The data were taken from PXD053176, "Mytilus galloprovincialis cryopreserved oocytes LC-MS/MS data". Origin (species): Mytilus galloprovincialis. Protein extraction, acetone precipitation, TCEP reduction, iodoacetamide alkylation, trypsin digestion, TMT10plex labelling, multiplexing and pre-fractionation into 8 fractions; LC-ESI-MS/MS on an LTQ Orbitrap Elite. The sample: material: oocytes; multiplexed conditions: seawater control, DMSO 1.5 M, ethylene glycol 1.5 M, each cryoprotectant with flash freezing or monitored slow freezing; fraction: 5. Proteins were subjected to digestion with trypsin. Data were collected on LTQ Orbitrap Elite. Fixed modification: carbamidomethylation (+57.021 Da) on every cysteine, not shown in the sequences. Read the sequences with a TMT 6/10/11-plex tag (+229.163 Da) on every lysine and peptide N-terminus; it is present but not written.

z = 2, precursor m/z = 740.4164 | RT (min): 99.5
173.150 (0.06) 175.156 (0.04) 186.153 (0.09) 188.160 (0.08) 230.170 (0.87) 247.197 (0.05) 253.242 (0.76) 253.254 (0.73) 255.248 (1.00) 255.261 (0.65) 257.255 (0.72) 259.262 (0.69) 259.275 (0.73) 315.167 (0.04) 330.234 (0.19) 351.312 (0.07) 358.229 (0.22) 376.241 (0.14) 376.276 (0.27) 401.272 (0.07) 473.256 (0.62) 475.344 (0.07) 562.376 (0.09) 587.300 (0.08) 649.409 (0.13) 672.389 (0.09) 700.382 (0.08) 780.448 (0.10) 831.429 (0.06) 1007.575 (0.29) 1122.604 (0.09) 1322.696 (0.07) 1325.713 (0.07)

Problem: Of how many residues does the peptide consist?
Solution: Number of residues: 10.

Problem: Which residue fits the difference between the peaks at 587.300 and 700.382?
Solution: The peaks are 113.082 apart, matching leucine or isoleucine (L/I) with residue mass 113.084.

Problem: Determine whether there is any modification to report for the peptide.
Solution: Yes, the peptide has deamidation on N2.

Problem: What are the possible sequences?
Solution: QN[+0.9840]GGIMSSVK
Confidence in the match: 99%

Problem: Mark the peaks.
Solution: 230.170 cleaved tag, 330.234 a1, 358.229 b1, 376.276 y1, 473.256 b2, 475.344 y2, 562.376 y3, 587.300 b4, 649.409 y4, 672.389 a5, 700.382 b5, 780.448 y5, 831.429 b6, 1007.575 y8, 1122.604 y9

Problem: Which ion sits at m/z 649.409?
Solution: The signal at m/z 649.409 corresponds to y4, namely the last 4 residues (SSVK), charge 1+.

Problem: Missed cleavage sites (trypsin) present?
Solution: None.